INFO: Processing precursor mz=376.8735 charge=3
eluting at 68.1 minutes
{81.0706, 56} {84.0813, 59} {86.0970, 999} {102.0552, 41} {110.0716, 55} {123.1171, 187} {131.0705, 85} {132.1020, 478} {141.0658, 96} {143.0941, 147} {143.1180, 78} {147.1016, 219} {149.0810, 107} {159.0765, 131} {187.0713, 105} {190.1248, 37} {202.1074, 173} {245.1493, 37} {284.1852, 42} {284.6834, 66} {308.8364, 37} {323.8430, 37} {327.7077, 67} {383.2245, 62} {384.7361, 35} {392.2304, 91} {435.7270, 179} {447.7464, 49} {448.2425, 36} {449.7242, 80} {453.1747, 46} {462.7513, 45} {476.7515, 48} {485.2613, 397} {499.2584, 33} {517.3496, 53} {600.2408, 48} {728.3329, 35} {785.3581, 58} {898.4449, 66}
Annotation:
* 132.10 = y1
* 187.07 = b2
* 453.17 = b4
* 600.24 = b5
* 728.33 = b6
* 785.36 = b7
* 898.44 = b8
* 449.72 = b8 2+
* 499.26 = b9 2+
* 159.08 = a2
* 84.08 = imm(K-NH3)
* 86.10 = imm(L/I)
* 102.06 = imm(E)
* 110.07 = imm(H)
Assignment: GEEHFKGLVL (prob. 0.99)
Mods: none
Elemental formula: C52H81N13O15
Theoretical neutral mass: 1127.5975 Da
Explained intensity: 48%
Cleavages seen: 7 of 9
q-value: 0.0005
Source protein: Albumin (ALB, P02769)
Position in protein: 39-48
Taxon: Bos taurus
Measured neutral mass: 1127.599 Da
Residues whose order the peaks leave open: G1-E2, E3-H4

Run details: Sample species: Homo sapiens. Sample conditions: strain: HMy2.C1R transfected with HLA-B*40:02; material: B lymphoblastoid cells; extract: HLA class I-bound peptides (W6/32 immunoaffinity, acid elution). A protease was not used on the sample before the peptides were measured. These are HCD spectra acquired on Q Exactive.